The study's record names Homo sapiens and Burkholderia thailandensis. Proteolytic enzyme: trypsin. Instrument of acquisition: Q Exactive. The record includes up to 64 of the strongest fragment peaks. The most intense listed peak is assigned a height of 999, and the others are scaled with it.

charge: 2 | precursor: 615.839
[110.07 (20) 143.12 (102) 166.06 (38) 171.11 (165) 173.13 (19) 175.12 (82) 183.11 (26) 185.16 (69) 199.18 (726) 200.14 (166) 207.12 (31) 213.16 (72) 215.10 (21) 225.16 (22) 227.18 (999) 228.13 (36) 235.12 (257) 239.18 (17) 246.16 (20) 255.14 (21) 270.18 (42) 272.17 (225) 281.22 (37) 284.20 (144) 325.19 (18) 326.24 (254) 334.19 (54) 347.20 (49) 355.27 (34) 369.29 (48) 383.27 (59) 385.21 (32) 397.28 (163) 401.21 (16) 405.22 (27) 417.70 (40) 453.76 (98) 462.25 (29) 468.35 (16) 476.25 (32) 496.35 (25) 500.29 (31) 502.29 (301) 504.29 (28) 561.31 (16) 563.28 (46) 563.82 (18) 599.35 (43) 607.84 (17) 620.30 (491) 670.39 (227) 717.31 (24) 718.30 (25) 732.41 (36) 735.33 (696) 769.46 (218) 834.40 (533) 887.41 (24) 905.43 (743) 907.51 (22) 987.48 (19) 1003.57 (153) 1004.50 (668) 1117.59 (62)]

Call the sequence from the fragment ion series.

The precursor sits at m/z 615.839 with charge 2+, so the neutral mass is 1229.663 Da.

We read the y series from the C-terminus, starting from water plus a proton (19.018):
y1 175.12: +156.10 = R
y2 246.16: +71.04 = A
y3 347.20: +101.04 = T
y4 476.25: +129.05 = E
y5 563.28: +87.03 = S
y6 620.30: +57.02 = G
y7 735.33: +115.03 = D
y8 834.40: +99.07 = V
y9 905.43: +71.03 = A
y10 1004.50: +99.07 = V
y11 1117.59: +113.09 = L/I
MH+ exceeds the last y ion by 113.08, corresponding to L/I

The b series goes from the N-terminus, and its starting value is a proton (1.007):
b2 227.18: +226.17 = tentatively L/I + L/I
b3 326.24: +99.06 = V
b4 397.28: +71.04 = A
b5 496.35: +99.07 = V

The matching peptide is ILVAVDGSETAR; 1229.662 Da is its calculated mass. The masses do not tell L from I, so that choice is not read from the ladders.

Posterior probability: 0.99
Ion assignments:
143.12,int(VA-CO)
171.11,int(VA)
175.12,y1
185.16,int(LV-CO)
199.18,a2
213.16,int(LV)
215.10,int(VD)
227.18,b2
246.16,y2
270.18,int(VAV)
284.20,int(LVA)
326.24,b3
347.20,y3
369.29,a4
383.27,int(LVAV)
385.21,int(VAVD)
397.28,b4
417.70,y8^2
468.35,a5
476.25,y4
496.35,b5
563.28,y5
620.30,y6
717.31,y7-H2O
718.30,y7-NH3
735.33,y7
834.40,y8
905.43,y9
987.48,y10-NH3
1004.50,y10
1117.59,y11